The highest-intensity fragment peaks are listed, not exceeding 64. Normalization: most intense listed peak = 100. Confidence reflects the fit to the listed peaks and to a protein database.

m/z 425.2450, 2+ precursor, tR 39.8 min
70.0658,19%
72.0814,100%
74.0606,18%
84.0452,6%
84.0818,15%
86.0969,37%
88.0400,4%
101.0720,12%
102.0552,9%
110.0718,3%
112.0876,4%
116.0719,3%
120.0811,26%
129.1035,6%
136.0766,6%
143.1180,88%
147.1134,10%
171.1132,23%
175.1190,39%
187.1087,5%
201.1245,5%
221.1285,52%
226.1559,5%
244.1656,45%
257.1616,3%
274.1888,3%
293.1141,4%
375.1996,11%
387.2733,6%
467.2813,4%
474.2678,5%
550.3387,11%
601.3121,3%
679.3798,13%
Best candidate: AVEYLVR (prob. 99%)
Modifications: none | Calculated monoisotopic mass: 848.4756 Da | Intensity explained: 58% | Bonds covered: 5 of 6 | Observed mass: 848.475 Da
Explained peaks:
* 72.0814 = imm. V
* 143.1180 = a2
* 175.1190 = y1
* 86.0969 = imm. L/I
* 171.1132 = b2
* 679.3798 = y5
* 550.3387 = y4
* 102.0552 = imm. E
* 136.0766 = imm. Y
* 387.2733 = y3
* 84.0452 = imm. E-18
* 293.1141 = internal EY
* 112.0876 = imm. R-17
* 257.1616 = y2-17
* 274.1888 = y2

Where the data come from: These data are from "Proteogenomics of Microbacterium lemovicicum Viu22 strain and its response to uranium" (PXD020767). The specimen is from Microbacterium sp. LEw-1055. Sample conditions: strain: Viu22. Proteins were digested with trypsin. MS instrument: Q Exactive HF.